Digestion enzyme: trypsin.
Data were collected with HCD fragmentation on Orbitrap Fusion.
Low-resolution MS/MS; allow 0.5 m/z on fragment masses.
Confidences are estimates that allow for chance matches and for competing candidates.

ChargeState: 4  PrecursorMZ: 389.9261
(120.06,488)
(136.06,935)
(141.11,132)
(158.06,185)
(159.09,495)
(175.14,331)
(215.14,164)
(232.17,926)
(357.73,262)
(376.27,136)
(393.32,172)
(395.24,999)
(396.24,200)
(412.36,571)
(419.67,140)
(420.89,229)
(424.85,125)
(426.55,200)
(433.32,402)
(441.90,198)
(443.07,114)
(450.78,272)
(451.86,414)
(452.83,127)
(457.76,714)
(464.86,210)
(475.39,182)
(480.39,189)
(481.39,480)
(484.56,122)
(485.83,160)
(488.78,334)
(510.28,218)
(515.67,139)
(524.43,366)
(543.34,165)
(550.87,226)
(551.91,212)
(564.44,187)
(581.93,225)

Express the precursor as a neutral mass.
M = (m/z − 1.00728) × 4 = 1555.675 Da.

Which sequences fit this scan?
DANRGDRDFDYGR, very strong, 99%

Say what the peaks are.
| m/z | ion |
|---|---|
| 175.14 | y1 |
| 232.17 | y2 |
| 395.24 | y3 |
| 510.28 | y4 |
| 464.86 | y7²⁺ |
| 550.87 | y9²⁺ |
| 457.76 | y11³⁺ |
| 481.39 | y12³⁺ |
| 393.32 | b7²⁺ |
| 450.78 | b8²⁺ |
| 524.43 | b9²⁺ |
| 581.93 | b10²⁺ |
| 215.14 | y2-NH3 |
| 441.90 | b8-H2O²⁺ |
| 159.09 | a2 |
| 120.06 | F immonium |
| 136.06 | Y immonium |
| 396.24 | y3 13C |

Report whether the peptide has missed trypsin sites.
Count: 2. Location: after R4 and R7.

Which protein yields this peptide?
DUF2171 domain-containing protein (N4G62_07690, A0ABU5LPN5, Sphingomonas sanguinis), residues 9 to 21 (shared; other genes: 4).